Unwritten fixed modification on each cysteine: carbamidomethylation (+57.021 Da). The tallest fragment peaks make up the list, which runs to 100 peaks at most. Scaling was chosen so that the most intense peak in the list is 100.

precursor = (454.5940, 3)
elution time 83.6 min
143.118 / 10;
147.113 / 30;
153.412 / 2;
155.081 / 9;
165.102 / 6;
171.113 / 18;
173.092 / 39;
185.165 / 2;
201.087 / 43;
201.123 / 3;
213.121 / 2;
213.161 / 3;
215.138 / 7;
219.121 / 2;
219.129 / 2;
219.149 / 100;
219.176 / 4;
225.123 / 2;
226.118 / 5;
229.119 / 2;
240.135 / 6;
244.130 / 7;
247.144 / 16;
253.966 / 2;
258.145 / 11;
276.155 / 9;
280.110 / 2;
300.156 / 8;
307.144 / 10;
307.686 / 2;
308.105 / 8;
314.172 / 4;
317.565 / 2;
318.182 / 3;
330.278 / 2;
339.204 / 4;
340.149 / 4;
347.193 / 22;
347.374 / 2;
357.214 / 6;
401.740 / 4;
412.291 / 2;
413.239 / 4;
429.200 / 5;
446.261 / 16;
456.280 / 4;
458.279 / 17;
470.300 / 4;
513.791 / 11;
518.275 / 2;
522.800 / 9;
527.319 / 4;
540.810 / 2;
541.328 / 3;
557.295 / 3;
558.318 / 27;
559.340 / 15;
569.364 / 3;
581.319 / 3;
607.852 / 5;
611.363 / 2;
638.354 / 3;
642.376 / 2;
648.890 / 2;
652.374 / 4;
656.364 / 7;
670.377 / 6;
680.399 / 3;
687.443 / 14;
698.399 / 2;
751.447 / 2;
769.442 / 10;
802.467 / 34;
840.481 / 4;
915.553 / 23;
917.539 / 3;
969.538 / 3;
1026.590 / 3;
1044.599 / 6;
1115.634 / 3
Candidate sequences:
  FVAEIDKLVAEK [secure, 99%]
Modified residues: none; Formula: C63H104N14O19; Calculated monoisotopic mass: 1360.7602 Da; Share of listed intensity explained: 78%; Cleavages seen: 11 of 11; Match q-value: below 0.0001; Taxon: Cupriavidus metallidurans
What each peak is: 143.118 -> VA-CO internal; 147.113 -> y1; 171.113 -> VA internal; 173.092 -> AE-CO internal; 185.165 -> LV-CO internal; 201.087 -> AE internal; 201.123 -> ID-CO internal; 213.161 -> LV internal; 219.149 -> a2; 229.119 -> ID internal; 244.130 -> DK internal; 247.144 -> b2; 258.145 -> y2-H2O; 276.155 -> y2; 300.156 -> VAE internal; 314.172 -> AEI internal; 318.182 -> b3; 347.193 -> y3; 357.214 -> IDK internal; 401.740 -> y7++; 412.291 -> KLVA internal; 413.239 -> VAEI internal; 429.200 -> AEID internal; 446.261 -> y4; 456.280 -> DKLV internal; 458.279 -> y8++; 470.300 -> IDKL internal; 513.791 -> y9-H2O++; 522.800 -> y9++; 558.318 -> y10++; 559.340 -> y5; 607.852 -> y11++; 687.443 -> y6; 802.467 -> y7; 915.553 -> y8; 1026.590 -> y9-H2O; 1044.599 -> y9; 1115.634 -> y10

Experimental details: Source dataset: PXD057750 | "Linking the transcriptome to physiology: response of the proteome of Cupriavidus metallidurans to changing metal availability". Organism: Cupriavidus metallidurans CH34. Conditions of this sample: medium: Tris-buffered mineral salt medium with sodium gluconate. Protease used: trypsin. Instrument: Orbitrap Exploris 480, HCD.